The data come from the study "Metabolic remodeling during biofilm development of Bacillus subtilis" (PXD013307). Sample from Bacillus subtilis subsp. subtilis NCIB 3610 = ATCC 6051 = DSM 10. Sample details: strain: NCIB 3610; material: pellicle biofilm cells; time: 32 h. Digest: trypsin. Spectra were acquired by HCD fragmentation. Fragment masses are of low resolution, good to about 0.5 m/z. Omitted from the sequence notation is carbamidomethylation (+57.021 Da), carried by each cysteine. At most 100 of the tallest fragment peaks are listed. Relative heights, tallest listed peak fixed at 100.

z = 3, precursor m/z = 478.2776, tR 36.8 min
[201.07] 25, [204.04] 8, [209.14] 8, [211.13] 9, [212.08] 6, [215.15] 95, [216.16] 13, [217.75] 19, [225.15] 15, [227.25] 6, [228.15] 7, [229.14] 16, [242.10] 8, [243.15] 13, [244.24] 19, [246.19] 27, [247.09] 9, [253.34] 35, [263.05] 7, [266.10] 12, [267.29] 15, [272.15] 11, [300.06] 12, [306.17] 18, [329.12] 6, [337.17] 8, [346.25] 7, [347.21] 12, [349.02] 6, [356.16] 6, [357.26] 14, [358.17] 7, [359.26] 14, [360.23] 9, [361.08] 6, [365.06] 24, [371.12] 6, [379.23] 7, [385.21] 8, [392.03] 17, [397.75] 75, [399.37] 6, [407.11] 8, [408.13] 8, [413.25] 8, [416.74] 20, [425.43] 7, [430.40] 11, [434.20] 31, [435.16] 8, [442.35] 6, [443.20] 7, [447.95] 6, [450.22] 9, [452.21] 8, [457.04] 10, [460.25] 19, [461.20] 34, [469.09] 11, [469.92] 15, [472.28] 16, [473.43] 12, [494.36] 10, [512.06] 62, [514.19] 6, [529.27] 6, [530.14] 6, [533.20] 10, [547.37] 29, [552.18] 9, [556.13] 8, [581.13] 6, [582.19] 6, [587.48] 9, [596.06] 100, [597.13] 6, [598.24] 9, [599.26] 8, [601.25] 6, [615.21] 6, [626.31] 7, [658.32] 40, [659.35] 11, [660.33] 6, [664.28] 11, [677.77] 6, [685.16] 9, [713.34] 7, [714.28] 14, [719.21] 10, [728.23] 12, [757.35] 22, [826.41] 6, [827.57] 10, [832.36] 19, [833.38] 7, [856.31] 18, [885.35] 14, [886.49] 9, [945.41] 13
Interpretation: ELPAHQVGELIVK - confident, 99%
Chemical formula: C65H109N17O19
Precursor error: +1.7 ppm
Matched intensity: 42%
Cleavages seen: 9 of 12
Protein: Long-chain-fatty-acid--CoA ligase (lcfB, O07610)
Location: 356-368
Stretches of unproven order: E1-L2, Q6-V7, V12-K13
Peaks accounted for: 215.15 a2, 228.15 y2-H2O, 229.14 y2-NH3, 243.15 b2, 246.19 y2, 359.26 y3, 397.75 y11+++, 416.74 b8++, 434.20 y8-H2O++, 443.20 y8++, 472.28 y4, 512.06 y9++, 547.37 y10++, 596.06 y11++, 601.25 y5, 658.32 y6, 659.35 y6 isotope, 757.35 y7 or b7-H2O, 832.36 b8, 833.38 b8 isotope